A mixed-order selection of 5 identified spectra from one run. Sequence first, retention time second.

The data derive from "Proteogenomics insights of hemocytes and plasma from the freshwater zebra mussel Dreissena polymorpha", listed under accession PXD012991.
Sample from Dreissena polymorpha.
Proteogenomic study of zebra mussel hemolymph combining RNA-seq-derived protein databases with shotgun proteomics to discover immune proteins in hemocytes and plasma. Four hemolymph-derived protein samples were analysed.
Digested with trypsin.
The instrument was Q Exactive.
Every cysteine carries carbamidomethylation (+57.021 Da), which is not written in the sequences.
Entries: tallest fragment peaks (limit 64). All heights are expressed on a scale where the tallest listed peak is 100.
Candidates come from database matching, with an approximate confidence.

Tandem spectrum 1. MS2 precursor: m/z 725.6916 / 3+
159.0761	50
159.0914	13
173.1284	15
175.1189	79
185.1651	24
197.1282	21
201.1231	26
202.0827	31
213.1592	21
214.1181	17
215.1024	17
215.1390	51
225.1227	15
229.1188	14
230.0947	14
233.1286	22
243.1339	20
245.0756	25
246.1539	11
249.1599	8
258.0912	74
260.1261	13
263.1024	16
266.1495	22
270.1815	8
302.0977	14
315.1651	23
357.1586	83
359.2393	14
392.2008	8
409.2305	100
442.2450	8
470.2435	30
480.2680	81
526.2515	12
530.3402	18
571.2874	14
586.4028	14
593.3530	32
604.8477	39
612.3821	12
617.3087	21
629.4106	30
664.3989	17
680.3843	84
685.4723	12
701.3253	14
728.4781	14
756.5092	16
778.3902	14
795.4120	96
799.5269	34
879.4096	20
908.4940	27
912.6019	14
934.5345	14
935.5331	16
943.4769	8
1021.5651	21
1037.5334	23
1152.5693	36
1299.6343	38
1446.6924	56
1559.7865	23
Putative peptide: SATPCVIFFDELDSLAPHR
Estimated probability: 99%
Fragment assignments: {"175.1189": "y1", "409.2305": "y3", "480.2680": "y4", "593.3530": "y5", "680.3843": "y6", "795.4120": "y7", "908.4940": "y8", "1037.5334": "y9", "1152.5693": "y10", "1299.6343": "y11", "1446.6924": "y12", "1559.7865": "y13", "159.0761": "b2", "260.1261": "b3", "392.2008": "y3-NH3", "778.3902": "y7-NH3", "173.1284": "internal SL-CO", "185.1651": "internal VI-CO", "201.1231": "internal SL", "213.1592": "internal VI", "215.1390": "internal EL-CO", "225.1227": "internal EL-H2O", "229.1188": "internal LD", "230.0947": "internal PC-CO", "243.1339": "internal EL", "245.0756": "internal DE", "258.0912": "internal PC", "263.1024": "internal FD", "357.1586": "internal PCV", "470.2435": "internal PCVI", "617.3087": "internal PCVIF"}
Elution time: 83.9 minutes

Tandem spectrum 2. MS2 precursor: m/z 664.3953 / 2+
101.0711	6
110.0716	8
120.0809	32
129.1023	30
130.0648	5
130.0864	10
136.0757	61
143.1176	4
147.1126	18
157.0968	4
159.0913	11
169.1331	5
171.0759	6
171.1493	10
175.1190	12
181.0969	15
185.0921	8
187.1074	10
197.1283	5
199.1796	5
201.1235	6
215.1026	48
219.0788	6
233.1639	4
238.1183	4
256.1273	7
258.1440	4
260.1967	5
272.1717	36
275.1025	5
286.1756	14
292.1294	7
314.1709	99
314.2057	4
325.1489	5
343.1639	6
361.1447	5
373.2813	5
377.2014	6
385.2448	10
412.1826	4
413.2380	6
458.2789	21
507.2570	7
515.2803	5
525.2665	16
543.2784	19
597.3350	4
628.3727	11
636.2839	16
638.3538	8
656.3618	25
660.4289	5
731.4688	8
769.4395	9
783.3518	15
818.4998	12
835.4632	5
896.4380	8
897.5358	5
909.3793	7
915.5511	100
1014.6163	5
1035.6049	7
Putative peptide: VDVVPSASSLIIK
Estimated probability: 99%
Fragment assignments: {"147.1126": "y1", "260.1967": "y2", "373.2813": "y3", "660.4289": "y6", "731.4688": "y7", "818.4998": "y8", "915.5511": "y9", "458.2789": "y9^2", "1014.6163": "y10", "215.1026": "b2", "314.1709": "b3", "413.2380": "b4", "129.1023": "y1-H2O", "130.0864": "y1-NH3", "897.5358": "y9-H2O", "187.1074": "a2", "286.1756": "a3", "385.2448": "a4", "157.0968": "internal PS-CO", "169.1331": "internal VP-CO", "185.0921": "internal PS", "197.1283": "internal VP", "201.1235": "internal SL", "238.1183": "internal PSA-H2O", "256.1273": "internal PSA", "314.2057": "internal SLI", "343.1639": "internal PSAS", "543.2784": "internal PSASSL"}
Elution time: 69.7 minutes

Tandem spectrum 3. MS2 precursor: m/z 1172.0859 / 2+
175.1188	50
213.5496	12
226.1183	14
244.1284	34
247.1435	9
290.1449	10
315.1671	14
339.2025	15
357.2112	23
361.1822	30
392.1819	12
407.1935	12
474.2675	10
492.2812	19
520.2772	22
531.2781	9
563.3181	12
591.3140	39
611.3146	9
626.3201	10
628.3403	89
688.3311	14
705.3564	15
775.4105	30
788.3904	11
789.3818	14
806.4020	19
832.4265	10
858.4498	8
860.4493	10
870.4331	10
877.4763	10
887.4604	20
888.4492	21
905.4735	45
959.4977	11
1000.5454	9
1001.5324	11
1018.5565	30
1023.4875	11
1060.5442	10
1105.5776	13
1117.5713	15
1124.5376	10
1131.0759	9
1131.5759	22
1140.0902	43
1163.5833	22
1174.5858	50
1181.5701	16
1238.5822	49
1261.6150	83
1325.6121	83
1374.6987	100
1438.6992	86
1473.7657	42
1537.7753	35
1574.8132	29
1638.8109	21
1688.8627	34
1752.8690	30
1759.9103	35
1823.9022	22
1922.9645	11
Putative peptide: KDLYANTVLSGGTTM(+15.99)FPGIADR
Estimated probability: 99%
Fragment assignments: {"175.1188": "y1", "290.1449": "y2", "361.1822": "y3", "474.2675": "y4", "628.3403": "y6", "775.4105": "y7", "1023.4875": "y9", "1124.5376": "y10", "1181.5701": "y11", "1238.5822": "y12", "1325.6121": "y13", "1438.6992": "y14", "1537.7753": "y15", "1638.8109": "y16", "1752.8690": "y17", "1823.9022": "y18", "244.1284": "b2", "357.2112": "b3", "520.2772": "b4", "591.3140": "b5", "705.3564": "b6", "806.4020": "b7", "905.4735": "b8", "1018.5565": "b9", "1105.5776": "b10", "611.3146": "y6-NH3", "858.4498": "y8-CH4SO", "959.4977": "y9-CH4SO", "1060.5442": "y10-CH4SO", "1174.5858": "y12-CH4SO", "1261.6150": "y13-CH4SO", "1374.6987": "y14-CH4SO", "1473.7657": "y15-CH4SO", "1574.8132": "y16-CH4SO", "1688.8627": "y17-CH4SO", "1922.9645": "y19-CH4SO", "226.1183": "b2-H2O", "339.2025": "b3-H2O", "688.3311": "b6-NH3", "788.3904": "b7-H2O", "789.3818": "b7-NH3", "887.4604": "b8-H2O", "888.4492": "b8-NH3", "1000.5454": "b9-H2O", "1001.5324": "b9-NH3", "492.2812": "a4", "563.3181": "a5", "877.4763": "a8", "1140.0902": "precursor-CH4SO^2", "1163.5833": "precursor-NH3^2", "315.1671": "internal NTV", "392.1819": "internal DLY"}
Elution time: 67.1 minutes

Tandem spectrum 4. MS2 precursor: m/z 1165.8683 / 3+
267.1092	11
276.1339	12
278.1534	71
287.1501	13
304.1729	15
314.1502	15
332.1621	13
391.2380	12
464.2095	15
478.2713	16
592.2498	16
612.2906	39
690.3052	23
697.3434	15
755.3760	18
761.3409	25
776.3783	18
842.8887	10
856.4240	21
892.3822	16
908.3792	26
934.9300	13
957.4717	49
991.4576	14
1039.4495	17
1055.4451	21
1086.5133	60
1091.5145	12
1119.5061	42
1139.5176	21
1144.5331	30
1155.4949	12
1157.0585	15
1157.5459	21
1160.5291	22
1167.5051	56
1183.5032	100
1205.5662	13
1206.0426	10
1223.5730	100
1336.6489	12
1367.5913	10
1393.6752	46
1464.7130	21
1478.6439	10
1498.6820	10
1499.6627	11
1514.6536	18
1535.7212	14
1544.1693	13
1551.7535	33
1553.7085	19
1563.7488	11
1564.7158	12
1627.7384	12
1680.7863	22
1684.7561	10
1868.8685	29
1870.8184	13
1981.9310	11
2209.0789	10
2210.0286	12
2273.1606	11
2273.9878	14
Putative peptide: FRCPEAM(+15.99)FQPSFLGMESAGIHETTYNSIMK
Estimated probability: 85%
Close rivals: FRCPESMFQPSFLGMESAGIHETTYNSIMK, 10%
Fragment assignments under the best match: {"278.1534": "y2", "391.2380": "y3", "478.2713": "y4", "755.3760": "y6", "856.4240": "y7", "957.4717": "y8", "1086.5133": "y9", "1223.5730": "y10", "612.2906": "y10^2", "1336.6489": "y11", "1393.6752": "y12", "697.3434": "y12^2", "1464.7130": "y13", "1551.7535": "y14", "776.3783": "y14^2", "1680.7863": "y15", "1868.8685": "y17", "934.9300": "y17^2", "1981.9310": "y18", "991.4576": "y18^2", "1157.0585": "y21^2", "304.1729": "b2", "464.2095": "b3", "690.3052": "b5", "761.3409": "b6", "908.3792": "b7", "1055.4451": "b8", "1183.5032": "b9", "592.2498": "b9^2", "1367.5913": "b11", "1514.6536": "b12", "1627.7384": "b13", "1684.7561": "b14", "842.8887": "b14^2", "287.1501": "b2-NH3", "1119.5061": "b9-CH4SO", "1563.7488": "b13-CH4SO", "1544.1693": "b27-H2O^2", "1144.5331": "precursor-CH4SO^3", "267.1092": "internal HE", "276.1339": "internal FQ", "314.1502": "internal PSF-H2O", "332.1621": "internal PSF"}
Elution time: 73.0 minutes

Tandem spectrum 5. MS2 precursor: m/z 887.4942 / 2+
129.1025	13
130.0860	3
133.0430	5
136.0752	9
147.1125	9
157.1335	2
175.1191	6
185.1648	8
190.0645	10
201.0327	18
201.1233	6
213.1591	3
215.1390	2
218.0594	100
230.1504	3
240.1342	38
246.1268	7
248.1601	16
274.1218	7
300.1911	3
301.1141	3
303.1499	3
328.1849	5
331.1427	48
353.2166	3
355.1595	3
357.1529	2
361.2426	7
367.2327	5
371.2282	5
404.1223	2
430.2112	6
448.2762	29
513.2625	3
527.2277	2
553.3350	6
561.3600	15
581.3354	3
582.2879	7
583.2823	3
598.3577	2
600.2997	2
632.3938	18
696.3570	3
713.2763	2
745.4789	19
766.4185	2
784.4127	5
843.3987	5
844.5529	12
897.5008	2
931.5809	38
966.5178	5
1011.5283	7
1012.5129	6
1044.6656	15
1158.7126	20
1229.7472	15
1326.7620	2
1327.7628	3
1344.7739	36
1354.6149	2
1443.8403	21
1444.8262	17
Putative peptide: GCIVDANLSVLALSITK
Estimated probability: 99%
Fragment assignments: {"147.1125": "y1", "248.1601": "y2", "361.2426": "y3", "448.2762": "y4", "561.3600": "y5", "632.3938": "y6", "745.4789": "y7", "844.5529": "y8", "931.5809": "y9", "1044.6656": "y10", "1158.7126": "y11", "1229.7472": "y12", "1344.7739": "y13", "1443.8403": "y14", "218.0594": "b2", "331.1427": "b3", "430.2112": "b4", "843.3987": "b8", "129.1025": "y1-H2O", "130.0860": "y1-NH3", "230.1504": "y2-H2O", "1326.7620": "y13-H2O", "527.2277": "b5-H2O", "190.0645": "a2", "303.1499": "a3", "185.1648": "internal IV-CO", "201.1233": "internal LS", "213.1591": "internal IV", "215.1390": "internal IT", "246.1268": "internal CI-CO", "274.1218": "internal CI", "300.1911": "internal LSV", "301.1141": "internal DAN", "328.1849": "internal IVD", "371.2282": "internal SVLA", "133.0430": "imm(C(cam))", "1327.7628": "y13-H2O iso1"}
Elution time: 82.4 minutes